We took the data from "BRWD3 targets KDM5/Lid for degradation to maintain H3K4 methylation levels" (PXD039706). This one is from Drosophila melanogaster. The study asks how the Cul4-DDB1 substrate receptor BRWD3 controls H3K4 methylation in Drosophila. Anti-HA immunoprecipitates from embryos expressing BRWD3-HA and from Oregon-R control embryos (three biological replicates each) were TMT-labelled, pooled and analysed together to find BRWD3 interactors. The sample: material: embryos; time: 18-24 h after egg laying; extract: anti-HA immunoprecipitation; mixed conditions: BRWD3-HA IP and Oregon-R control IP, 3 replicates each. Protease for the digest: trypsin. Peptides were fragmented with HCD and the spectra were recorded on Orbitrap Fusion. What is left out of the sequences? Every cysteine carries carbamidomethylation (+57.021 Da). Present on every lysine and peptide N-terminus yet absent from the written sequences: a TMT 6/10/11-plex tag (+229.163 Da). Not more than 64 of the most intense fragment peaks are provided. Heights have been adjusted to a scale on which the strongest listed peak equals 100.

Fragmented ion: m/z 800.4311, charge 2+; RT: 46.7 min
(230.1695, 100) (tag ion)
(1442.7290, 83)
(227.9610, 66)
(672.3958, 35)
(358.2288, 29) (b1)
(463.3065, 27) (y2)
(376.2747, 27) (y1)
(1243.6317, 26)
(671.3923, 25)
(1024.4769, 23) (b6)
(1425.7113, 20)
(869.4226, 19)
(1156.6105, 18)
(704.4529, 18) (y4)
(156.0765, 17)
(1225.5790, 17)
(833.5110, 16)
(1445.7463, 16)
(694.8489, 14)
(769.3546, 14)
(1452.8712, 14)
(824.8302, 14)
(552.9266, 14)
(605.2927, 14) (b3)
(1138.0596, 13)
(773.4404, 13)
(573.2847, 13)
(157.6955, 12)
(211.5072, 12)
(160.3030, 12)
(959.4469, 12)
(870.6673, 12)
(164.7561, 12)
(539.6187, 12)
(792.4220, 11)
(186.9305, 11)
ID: QSCYQQLSK - 0.99
Modifications: only the fixed ones
Molecular formula: C63[13C]8H116N16[15N]2O21S
Intensity explained: 29%
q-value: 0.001
Source protein: Transmembrane protein fend (fend, Q9GNL3)
Position in protein: 83-91
Taxon: Drosophila melanogaster
Measured neutral mass: 1598.848 Da
Residues whose order the peaks leave open: S2-C3, Y4-Q5